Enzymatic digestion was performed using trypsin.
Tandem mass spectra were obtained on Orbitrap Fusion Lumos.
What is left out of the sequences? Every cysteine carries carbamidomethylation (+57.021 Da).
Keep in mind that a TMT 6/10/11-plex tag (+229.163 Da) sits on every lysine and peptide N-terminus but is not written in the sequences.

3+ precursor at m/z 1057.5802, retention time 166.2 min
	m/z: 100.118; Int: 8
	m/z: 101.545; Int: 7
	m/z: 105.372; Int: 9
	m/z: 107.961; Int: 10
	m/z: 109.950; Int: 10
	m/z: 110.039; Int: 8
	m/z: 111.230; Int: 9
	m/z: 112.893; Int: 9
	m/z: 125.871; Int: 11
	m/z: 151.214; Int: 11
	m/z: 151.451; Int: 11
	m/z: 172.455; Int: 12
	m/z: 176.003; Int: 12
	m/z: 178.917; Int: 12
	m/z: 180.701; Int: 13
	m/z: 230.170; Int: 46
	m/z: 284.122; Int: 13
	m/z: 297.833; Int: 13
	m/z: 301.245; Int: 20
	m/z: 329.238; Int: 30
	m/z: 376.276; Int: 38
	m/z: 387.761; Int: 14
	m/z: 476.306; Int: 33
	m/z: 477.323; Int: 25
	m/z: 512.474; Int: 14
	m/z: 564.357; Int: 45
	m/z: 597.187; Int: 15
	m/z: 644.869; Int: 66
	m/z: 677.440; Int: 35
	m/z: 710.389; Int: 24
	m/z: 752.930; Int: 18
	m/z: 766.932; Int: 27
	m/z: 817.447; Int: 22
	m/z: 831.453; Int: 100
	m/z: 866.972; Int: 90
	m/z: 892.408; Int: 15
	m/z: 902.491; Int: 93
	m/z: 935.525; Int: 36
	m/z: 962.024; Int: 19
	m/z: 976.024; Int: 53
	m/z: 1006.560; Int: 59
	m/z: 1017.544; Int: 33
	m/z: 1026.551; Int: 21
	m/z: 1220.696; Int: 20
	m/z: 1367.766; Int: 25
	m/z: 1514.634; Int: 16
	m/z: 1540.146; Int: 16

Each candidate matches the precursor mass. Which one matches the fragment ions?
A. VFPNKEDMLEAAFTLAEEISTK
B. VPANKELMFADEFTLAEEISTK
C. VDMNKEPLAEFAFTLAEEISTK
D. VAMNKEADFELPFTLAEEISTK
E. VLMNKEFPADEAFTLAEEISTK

The answer is A, VFPNKEDMLEAAFTLAEEISTK. Matched fragment ions of the b and y series: 18 for A, 12 for B, 13 for C, 12 for D and 13 for E.

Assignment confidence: 0.99
Fragment annotation:
* 230.170 = whole tag
* 301.245 = a1
* 329.238 = b1
* 376.276 = y1
* 476.306 = b2
* 477.323 = y2
* 564.357 = y3
* 644.869 = b7^2
* 677.440 = y4
* 710.389 = b8^2
* 766.932 = b9^2
* 831.453 = b10^2
* 866.972 = b11^2
* 902.491 = b12^2
* 935.525 = y6
* 976.024 = b13^2
* 1006.560 = y7
* 1017.544 = b14-18^2
* 1026.551 = b14^2
* 1220.696 = y9
* 1367.766 = y10